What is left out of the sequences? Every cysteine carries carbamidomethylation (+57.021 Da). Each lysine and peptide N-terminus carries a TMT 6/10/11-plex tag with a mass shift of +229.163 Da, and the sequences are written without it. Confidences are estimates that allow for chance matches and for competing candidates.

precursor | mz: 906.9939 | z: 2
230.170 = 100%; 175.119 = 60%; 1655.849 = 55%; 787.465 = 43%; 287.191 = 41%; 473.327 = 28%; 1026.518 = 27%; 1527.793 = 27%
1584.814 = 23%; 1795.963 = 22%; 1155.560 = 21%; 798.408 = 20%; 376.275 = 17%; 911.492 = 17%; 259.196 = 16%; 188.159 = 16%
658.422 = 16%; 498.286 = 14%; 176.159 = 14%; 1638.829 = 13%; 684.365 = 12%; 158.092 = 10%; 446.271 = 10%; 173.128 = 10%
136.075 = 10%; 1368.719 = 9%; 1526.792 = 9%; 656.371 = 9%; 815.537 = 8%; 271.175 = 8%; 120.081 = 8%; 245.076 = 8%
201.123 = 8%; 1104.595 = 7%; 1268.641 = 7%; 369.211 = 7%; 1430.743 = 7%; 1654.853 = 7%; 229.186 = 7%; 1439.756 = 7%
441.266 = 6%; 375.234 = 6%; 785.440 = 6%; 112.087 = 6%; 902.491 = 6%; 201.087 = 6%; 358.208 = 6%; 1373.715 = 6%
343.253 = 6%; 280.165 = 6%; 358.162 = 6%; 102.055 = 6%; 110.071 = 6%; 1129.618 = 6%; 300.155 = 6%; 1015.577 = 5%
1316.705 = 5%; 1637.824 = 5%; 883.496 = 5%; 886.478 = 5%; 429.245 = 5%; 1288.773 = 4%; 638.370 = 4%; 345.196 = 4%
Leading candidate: GPGGWNIDELVASLR - 0.99
Modifications: only the fixed ones
Calculated monoisotopic mass: 1811.9733 Da
Error: -0.0 ppm
Explained intensity: 59%
Bonds covered: 12 of 14
Protein: VWFA domain-containing protein (NEMVEDRAFT_v1g207953, A7S7E3)
Protein positions: 5055-5069
Neutral mass: 1811.973 Da
Ions assigned:
102.055	immonium E
112.087	immonium R-NH3
158.092	y1-NH3
173.128	int SL-CO
175.119	y1
201.123	int SL
230.170	cleaved tag
245.076	int DE
259.196	a1
271.175	y2-NH3
287.191	b1
358.162	int IDE
358.208	y3-NH3
375.234	y3
429.245	y4-NH3
441.266	b3
446.271	y4
498.286	b4
656.371	a5
658.422	y6
684.365	b5
787.465	y7
798.408	b6
883.496	a7
902.491	y8
911.492	b7
1015.577	y9
1026.518	b8
1129.618	y10
1155.560	b9
1268.641	b10
1526.792	y14

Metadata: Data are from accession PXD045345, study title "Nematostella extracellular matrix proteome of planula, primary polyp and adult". The sample material stems from Nematostella vectensis. Sample conditions: material: decellularized mesoglea (extracellular matrix). For digestion, trypsin was used. The data come from Q Exactive.